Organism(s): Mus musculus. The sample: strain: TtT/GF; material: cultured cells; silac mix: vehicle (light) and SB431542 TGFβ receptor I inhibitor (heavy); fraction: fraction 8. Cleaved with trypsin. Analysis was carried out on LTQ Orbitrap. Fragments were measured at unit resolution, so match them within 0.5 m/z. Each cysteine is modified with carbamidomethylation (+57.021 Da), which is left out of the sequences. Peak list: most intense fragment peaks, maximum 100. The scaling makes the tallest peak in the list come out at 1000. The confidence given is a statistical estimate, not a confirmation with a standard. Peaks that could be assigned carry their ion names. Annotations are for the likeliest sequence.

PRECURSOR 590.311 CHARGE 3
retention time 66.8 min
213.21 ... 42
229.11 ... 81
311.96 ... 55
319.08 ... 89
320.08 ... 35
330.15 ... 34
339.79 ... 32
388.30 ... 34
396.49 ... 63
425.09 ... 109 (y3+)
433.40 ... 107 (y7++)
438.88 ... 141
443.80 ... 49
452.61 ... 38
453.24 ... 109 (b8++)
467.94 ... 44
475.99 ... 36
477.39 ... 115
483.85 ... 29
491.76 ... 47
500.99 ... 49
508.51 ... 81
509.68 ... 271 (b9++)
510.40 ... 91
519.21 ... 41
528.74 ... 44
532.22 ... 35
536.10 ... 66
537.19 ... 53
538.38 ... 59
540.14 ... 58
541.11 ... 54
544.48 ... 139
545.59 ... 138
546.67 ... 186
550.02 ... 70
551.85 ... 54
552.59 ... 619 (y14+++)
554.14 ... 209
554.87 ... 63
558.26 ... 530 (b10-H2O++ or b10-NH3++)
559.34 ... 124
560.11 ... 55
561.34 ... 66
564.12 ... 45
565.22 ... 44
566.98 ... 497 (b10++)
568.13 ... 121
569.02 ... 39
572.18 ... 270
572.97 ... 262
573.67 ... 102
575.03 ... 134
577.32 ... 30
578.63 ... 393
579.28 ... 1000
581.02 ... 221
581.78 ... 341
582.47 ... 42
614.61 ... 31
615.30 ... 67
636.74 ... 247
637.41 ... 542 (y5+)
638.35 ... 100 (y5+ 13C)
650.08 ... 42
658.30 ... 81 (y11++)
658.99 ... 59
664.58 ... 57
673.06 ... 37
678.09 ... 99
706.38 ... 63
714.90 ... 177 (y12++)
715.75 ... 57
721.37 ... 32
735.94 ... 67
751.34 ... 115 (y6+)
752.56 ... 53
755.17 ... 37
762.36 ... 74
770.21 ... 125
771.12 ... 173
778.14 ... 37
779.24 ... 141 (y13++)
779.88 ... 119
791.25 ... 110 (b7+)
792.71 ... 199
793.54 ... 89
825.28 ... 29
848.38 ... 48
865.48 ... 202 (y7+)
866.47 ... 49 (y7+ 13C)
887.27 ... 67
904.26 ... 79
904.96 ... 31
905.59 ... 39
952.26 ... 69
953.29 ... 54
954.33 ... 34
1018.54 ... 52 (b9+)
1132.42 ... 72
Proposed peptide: NPEISHLLNNPDIMR(+6)
Confidence: firm
Other candidates: none in contention
Modified residues: a heavy SILAC label on R15; Formula: C69[13C]6H123N23O24S; Calculated mass: 1767.9033 Da; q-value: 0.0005; From protein: Ubiquilin-2 (Ubqln2, Q9QZM0)